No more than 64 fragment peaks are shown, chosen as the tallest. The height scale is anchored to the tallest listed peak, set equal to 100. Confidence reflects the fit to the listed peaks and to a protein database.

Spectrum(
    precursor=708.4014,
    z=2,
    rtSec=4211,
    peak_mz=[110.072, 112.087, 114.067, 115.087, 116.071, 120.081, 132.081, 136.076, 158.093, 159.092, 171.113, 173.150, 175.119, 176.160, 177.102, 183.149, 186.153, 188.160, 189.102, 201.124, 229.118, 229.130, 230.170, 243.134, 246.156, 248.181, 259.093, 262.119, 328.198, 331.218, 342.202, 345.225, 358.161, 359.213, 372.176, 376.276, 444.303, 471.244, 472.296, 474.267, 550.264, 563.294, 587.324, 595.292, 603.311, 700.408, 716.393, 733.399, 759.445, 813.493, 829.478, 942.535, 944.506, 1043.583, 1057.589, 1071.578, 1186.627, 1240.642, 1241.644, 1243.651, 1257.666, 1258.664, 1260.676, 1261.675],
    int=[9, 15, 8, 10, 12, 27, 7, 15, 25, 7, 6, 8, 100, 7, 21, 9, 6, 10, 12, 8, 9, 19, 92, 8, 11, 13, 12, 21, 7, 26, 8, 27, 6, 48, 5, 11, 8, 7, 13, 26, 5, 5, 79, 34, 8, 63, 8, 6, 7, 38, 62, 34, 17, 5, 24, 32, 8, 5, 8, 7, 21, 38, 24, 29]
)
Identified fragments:
* 175.12 = y1
* 246.16 = y2
* 345.23 = y3
* 474.27 = y4
* 603.31 = y5
* 716.39 = y6
* 829.48 = y7
* 944.51 = y8
* 1057.59 = y9
* 359.21 = b1
* 472.30 = b2
* 587.32 = b3
* 700.41 = b4
* 813.49 = b5
* 942.54 = b6
* 1071.58 = b7
* 158.09 = y1-NH3
* 229.13 = y2-NH3
* 328.20 = y3-NH3
* 331.22 = a1
* 444.30 = a2
* 1043.58 = a7
* 171.11 = VA internal
* 201.12 = ID-CO internal
* 229.12 = ID internal
* 243.13 = IE internal
* 259.09 = EE internal
* 342.20 = IDL internal
* 358.16 = EEV internal
* 372.18 = IEE internal
* 471.24 = DLIE internal
* 112.09 = imm(R-NH3)
* 230.17 = whole tag
Rank 1: [TMT6plex]-EIDLIEEVAR, 0.99
Mods: a TMT 6/10/11-plex tag on the N-terminus
Calculated mass: 1414.7870 Da
Error: +0.8 ppm
Intensity explained: 68%
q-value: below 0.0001
Precursor neutral mass: 1414.788 Da
Stretches of unproven order: none

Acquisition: The sample material stems from Synechococcus elongatus PCC 7942 = FACHB-805. Sample conditions: strain: PCC 7942. Peptides were generated by digestion with trypsin. Instrument used: Q Exactive HF.